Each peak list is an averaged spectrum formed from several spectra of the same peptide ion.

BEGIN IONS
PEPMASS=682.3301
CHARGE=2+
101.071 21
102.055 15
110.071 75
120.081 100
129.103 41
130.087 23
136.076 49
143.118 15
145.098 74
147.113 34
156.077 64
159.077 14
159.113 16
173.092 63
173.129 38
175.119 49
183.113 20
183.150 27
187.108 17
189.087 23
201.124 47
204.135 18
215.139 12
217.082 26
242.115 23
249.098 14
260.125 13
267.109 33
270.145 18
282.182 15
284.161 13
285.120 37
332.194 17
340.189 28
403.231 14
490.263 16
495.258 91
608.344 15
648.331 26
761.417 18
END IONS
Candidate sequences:
1. TASEFGYLPLEH (confidence 0.99)
Monoisotopic mass: 1362.6456 Da
Intensity explained: 58%
Bonds covered: 6 of 11
From protein: Sulfite reductase [NADPH] hemoprotein beta-component (cysI, P17846)
Organism: Escherichia coli
Stretches of unproven order: T1-A2, E4-Y7, P9-L10
Peak labels:
y1	156.077
y2	285.120
y4	495.258
y5	608.344
b2	173.092
b3	260.125
y2-18	267.109
b3-18	242.115
a2	145.098
AS internal	159.077
SE-28 internal	189.087
SE internal	217.082
PLE internal	340.189
E immonium	102.055
H immonium	110.071
F immonium	120.081
Y immonium	136.076

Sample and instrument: Species of origin: Escherichia coli. Fragmentation type: HCD.